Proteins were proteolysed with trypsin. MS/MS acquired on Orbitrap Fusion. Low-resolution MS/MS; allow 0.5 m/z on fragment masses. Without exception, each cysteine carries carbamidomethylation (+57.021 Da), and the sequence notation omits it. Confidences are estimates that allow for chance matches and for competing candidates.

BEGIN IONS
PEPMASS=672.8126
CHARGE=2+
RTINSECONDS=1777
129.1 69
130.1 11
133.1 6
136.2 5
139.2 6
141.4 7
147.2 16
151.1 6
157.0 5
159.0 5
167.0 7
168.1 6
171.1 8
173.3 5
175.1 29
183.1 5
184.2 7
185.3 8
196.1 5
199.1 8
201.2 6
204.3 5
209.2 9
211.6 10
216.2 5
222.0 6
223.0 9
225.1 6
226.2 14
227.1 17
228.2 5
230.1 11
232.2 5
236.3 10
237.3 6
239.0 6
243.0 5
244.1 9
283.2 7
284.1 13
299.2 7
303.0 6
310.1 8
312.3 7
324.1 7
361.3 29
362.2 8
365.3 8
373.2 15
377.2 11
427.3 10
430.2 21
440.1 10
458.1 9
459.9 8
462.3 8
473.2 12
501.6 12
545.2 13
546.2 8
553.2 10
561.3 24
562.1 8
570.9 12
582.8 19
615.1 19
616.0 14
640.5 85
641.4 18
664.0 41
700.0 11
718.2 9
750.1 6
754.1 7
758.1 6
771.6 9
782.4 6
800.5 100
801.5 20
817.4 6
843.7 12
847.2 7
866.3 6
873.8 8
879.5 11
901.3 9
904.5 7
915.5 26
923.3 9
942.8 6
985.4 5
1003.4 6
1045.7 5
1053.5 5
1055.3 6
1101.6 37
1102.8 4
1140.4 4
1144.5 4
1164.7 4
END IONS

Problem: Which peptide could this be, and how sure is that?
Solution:
#1 DKGEDPAAAEWR (99%)

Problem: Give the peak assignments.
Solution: 175.1 [y1]; 216.2 [a2]; 226.2 [b2-H2O]; 227.1 [b2-NH3]; 244.1 [b2]; 283.2 [b3-H2O]; 361.3 [y2]; 362.2 [y2 iso1]; 430.2 [b4]; 473.2 [y3-NH3]; 545.2 [b5]; 561.3 [y4]; 664.0 [precursor-H2O^2]; 782.4 [y7-H2O]; 800.5 [y7]; 801.5 [y7 iso1]; 915.5 [y8]; 1101.6 [y10]; 1102.8 [y10 iso1]

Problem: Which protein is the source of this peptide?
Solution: Methionine synthase (metH, A0QZX6), residues 653 to 664.